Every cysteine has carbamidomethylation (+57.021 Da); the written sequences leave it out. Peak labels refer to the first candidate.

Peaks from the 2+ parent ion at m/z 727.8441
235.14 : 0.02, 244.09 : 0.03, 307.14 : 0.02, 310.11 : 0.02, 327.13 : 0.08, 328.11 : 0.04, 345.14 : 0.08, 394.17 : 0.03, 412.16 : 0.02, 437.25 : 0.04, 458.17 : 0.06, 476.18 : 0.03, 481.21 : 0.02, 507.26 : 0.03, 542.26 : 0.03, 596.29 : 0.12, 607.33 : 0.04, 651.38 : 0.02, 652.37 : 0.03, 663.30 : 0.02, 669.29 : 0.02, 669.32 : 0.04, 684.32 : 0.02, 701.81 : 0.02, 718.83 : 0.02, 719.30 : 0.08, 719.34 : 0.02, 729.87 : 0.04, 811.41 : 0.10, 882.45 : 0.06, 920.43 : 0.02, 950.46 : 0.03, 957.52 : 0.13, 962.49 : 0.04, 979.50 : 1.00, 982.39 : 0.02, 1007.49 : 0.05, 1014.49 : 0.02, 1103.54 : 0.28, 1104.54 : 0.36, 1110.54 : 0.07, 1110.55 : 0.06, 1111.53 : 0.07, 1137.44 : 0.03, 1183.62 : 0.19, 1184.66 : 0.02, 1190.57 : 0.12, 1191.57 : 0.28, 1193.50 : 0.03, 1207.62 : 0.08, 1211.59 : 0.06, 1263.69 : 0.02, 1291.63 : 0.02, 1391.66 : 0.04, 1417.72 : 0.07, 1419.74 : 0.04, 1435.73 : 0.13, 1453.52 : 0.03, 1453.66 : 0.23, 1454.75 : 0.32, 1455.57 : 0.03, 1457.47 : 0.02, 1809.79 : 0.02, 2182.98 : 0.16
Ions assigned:
m/z 437.25: y3
m/z 651.38: y5
m/z 811.41: y6
m/z 882.45: y7
m/z 979.50: y8
m/z 1110.54: y9
m/z 1211.59: y10
m/z 244.09: b2
m/z 345.14: b3
m/z 476.18: b4
m/z 327.13: b3-H2O
m/z 328.11: b3-NH3
m/z 458.17: b4-H2O
m/z 718.83: precursor-H2O++
Interpretation: NETMPACTIYVR (prob. 99%)
Modifications: only the fixed ones
Formula: C61H99N17O20S2
Precursor error: +2.9 ppm
Bonds covered: 7 of 11
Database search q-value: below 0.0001
Observed mass: 1453.674 Da

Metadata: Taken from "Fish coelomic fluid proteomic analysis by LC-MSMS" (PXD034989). Enzyme: trypsin. Recorded on timsTOF Pro.